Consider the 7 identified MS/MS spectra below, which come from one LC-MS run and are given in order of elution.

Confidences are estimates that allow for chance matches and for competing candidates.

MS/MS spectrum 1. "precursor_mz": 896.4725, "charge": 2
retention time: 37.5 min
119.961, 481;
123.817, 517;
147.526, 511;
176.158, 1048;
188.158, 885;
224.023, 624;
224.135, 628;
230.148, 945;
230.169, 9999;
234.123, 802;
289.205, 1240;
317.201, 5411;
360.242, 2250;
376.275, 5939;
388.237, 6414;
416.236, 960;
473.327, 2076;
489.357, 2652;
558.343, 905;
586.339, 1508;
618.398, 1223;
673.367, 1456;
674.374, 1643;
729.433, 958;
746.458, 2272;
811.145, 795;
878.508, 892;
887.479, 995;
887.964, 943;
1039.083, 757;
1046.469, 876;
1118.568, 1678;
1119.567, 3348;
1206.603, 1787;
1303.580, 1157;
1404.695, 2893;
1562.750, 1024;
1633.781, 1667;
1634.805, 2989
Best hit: (tmt)-SAPTSPC(cam)DQELK(tmt) via the M+1 peak
Confidence: 90%
Not ruled out: (tmt)-SAPTSPC(cam)DQEIK(tmt) via the M+1 peak, 10%
I/L variants: identical fragment masses.
Fragment assignments, assuming the first:
376.275,y1
489.357,y2
618.398,y3
746.458,y4
1118.568,y7
317.201,b1
388.237,b2
586.339,b4
673.367,b5
729.433,y4-NH3
289.205,a1
360.242,a2
558.343,a4
230.169,whole tag
674.374,b5 isotope
1119.567,y7 isotope

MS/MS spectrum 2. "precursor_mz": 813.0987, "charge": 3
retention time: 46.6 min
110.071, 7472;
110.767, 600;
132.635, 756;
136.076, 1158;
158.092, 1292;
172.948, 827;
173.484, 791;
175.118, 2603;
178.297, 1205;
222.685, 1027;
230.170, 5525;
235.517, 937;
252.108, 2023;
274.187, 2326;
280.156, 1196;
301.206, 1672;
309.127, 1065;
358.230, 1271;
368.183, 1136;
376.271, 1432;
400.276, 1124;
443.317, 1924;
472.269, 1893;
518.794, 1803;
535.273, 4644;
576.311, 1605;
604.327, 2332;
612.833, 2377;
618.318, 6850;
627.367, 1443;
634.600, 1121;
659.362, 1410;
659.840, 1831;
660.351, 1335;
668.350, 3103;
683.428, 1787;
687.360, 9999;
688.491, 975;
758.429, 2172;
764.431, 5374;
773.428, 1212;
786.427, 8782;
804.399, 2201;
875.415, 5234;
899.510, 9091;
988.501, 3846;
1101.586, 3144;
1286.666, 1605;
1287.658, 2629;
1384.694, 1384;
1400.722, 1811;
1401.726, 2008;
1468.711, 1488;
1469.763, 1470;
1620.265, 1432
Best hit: (tmt)-QNSQVLHNGQLIAADSQEVR via the M+1 peak
Confidence: 99%
Fragment assignments:
175.118,y1
274.187,y2
618.318,y5
875.415,y8
988.501,y9
1101.586,y10
1286.666,y12
1400.722,y13
358.230,b1
472.269,b2
687.360,b4
786.427,b5
899.510,b6
518.794,b7++
604.327,b9++
668.350,b10++
158.092,y1-NH3
659.840,b10-NH3++
659.362,a4
758.429,a5
252.108,internal HN
110.071,imm H
230.170,whole tag
1287.658,y12 isotope
1401.726,y13 isotope

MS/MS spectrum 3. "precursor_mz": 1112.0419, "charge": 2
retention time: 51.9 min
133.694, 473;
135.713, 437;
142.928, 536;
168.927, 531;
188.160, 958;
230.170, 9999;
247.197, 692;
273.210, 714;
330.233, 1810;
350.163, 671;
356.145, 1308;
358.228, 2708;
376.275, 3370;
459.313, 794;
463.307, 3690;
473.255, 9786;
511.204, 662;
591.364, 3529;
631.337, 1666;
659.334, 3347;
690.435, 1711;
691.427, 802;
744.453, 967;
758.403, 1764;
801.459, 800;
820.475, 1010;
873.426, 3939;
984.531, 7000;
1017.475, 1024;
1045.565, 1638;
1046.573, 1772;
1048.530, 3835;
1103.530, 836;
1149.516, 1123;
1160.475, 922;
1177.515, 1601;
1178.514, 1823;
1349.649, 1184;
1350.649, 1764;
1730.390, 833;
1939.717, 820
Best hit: (tmt)-QDWVDSGC(cam)PEEVQSK(tmt) via the M+1 peak
Confidence: 99%
Fragment assignments:
376.275,y1
463.307,y2
591.364,y3
690.435,y4
1045.565,y7
1349.649,y10
358.228,b1
473.255,b2
659.334,b3
758.403,b4
873.426,b5
1017.475,b7
1177.515,b8
801.459,y5-H2O
1160.475,b8-NH3
330.233,a1
631.337,a3
1149.516,a8
356.145,internal PEE
230.170,whole tag
1046.573,y7 isotope
1178.514,b8 isotope
1350.649,y10 isotope

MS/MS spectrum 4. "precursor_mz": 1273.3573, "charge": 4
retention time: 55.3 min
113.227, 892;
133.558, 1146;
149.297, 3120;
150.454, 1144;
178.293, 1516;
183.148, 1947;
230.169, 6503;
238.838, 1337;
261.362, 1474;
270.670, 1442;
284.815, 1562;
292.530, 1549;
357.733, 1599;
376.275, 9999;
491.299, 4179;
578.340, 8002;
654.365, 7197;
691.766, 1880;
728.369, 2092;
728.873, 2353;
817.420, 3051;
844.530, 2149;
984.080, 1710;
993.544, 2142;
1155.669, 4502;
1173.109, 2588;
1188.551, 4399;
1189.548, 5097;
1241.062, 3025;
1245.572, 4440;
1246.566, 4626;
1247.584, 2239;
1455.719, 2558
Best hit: (tmt)-QEK(tmt)PVN(deam)GEDK(tmt)GDSGVDTQNSEGNADEEDPLGPNC(cam)YYDK(tmt) via the M+2 peak
Confidence: 90%
Fragment assignments:
376.275,y1
491.299,y2
654.365,y3
817.420,y4
1188.551,y7
1245.572,y8
1455.719,y10
728.369,y10++
844.530,b3
1155.669,b6
578.340,b6++
993.544,b12++
230.169,whole tag
728.873,y10++ isotope
1189.548,y7 isotope
1246.566,y8 isotope

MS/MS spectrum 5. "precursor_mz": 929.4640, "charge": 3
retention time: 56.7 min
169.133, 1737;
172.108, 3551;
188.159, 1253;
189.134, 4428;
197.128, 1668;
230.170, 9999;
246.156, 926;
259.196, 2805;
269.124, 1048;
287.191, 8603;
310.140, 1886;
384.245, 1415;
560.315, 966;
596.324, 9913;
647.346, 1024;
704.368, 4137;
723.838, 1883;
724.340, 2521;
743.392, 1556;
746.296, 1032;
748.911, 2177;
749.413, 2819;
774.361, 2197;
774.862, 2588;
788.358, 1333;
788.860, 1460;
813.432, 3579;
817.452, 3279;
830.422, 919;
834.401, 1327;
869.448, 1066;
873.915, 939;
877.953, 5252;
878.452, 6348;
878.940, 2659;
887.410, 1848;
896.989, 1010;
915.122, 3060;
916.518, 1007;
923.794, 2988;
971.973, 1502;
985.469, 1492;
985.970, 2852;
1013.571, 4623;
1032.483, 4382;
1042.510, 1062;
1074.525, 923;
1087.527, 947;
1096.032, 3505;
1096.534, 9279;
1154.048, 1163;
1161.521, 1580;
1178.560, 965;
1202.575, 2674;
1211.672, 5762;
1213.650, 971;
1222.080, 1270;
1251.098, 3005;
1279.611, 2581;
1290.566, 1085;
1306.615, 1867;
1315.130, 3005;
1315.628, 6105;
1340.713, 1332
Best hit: (tmt)-GPPDFSSDEEREPTPVLGSGASVGR(me)
Confidence: 90%
Fragment assignments:
189.134,y1
246.156,y2
560.315,y6
647.346,y7
704.368,y8
817.452,y9
916.518,y10
1013.571,y11
1211.672,y13
1340.713,y14
748.911,y15++
813.432,y16++
877.953,y17++
1096.032,y21++
287.191,b1
384.245,b2
596.324,b4
743.392,b5
830.422,b6
1032.483,b8
1161.521,b9
1290.566,b10
723.838,b11++
788.358,b12++
887.410,b14++
985.469,b16++
172.108,y1-NH3
869.448,y17-NH3++
1087.527,y21-NH3++
259.196,a1
923.794,precursor-NH3+++
169.133,internal PV-CO
197.128,internal PV
310.140,internal PPD
230.170,whole tag
724.340,b11++ isotope
749.413,y15++ isotope
788.860,b12++ isotope
878.452,y17++ isotope
985.970,b16++ isotope

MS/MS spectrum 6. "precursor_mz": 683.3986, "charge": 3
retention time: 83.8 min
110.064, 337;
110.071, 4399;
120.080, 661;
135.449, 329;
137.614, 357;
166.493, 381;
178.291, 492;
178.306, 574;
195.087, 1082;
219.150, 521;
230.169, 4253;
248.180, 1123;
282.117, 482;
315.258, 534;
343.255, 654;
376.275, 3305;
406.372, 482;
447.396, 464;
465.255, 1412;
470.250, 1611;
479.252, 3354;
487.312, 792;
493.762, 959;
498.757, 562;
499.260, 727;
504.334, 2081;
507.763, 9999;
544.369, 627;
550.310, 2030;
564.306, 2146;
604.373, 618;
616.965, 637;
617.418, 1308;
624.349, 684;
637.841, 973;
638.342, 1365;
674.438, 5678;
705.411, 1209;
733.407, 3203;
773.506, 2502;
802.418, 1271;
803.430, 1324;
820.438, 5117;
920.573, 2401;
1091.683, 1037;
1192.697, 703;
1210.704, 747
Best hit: (tmt)-LFNESHGIFVGLQK(tmt) via the M+1 peak
Confidence: 99%
Fragment assignments:
376.275,y1
504.334,y2
617.418,y3
674.438,y4
773.506,y5
920.573,y6
343.255,b1
733.407,b4
820.438,b5
479.252,b6++
507.763,b7++
564.306,b8++
637.841,b9++
487.312,y2-NH3
1210.704,y9-NH3
470.250,b6-H2O++
498.757,b7-H2O++
315.258,a1
705.411,a4
195.087,internal HG
282.117,internal SHG
110.071,imm H
120.080,imm F
230.169,whole tag
499.260,b7-H2O++ isotope
638.342,b9++ isotope

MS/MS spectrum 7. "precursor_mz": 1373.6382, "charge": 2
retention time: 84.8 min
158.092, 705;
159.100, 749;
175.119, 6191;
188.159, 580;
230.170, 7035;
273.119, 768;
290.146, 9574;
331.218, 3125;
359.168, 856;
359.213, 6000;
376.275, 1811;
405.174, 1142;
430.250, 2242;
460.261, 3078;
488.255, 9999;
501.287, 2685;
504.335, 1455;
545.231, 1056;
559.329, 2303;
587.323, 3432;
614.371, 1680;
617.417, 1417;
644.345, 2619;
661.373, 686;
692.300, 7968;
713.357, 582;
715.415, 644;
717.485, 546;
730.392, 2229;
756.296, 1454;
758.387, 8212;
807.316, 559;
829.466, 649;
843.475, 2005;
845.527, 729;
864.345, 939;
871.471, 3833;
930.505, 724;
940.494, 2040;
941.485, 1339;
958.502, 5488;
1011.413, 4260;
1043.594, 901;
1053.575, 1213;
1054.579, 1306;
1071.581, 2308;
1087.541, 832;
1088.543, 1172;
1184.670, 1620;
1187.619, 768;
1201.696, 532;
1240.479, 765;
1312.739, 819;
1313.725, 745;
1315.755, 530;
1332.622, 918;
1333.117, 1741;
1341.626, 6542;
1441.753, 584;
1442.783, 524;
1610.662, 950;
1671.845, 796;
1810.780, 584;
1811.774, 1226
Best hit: (tmt)-EEVGNISILQENDFGDFGM(ox)DDR via the M+1 peak
Confidence: 85%
Fragment assignments:
175.119,y1
290.146,y2
405.174,y3
756.296,y6
359.213,b1
488.255,b2
587.323,b3
644.345,b4
758.387,b5
871.471,b6
958.502,b7
1071.581,b8
1184.670,b9
1312.739,b10
158.092,y1-NH3
273.119,y2-NH3
545.231,y5-CH4SO
692.300,y6-CH4SO
864.345,y8-CH4SO
1011.413,y9-CH4SO
1240.479,y11-CH4SO
1610.662,y14-CH4SO
1810.780,y16-CH4SO
940.494,b7-H2O
941.485,b7-NH3
1053.575,b8-H2O
331.218,a1
460.261,a2
559.329,a3
730.392,a5
843.475,a6
930.505,a7
1043.594,a8
230.170,whole tag
1054.579,b8-H2O isotope
1811.774,y16-CH4SO isotope

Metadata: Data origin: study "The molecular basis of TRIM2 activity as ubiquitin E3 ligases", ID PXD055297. Species in the dataset: Homo sapiens and Mus musculus. Recorded for this sample: method: TMT isobaric labelling, high pH reversed-phase fractionation, nanoLC-MS/MS DDA; fraction: fraction 7. The protein sample was treated with trypsin for digestion. Method used for fragmentation: HCD.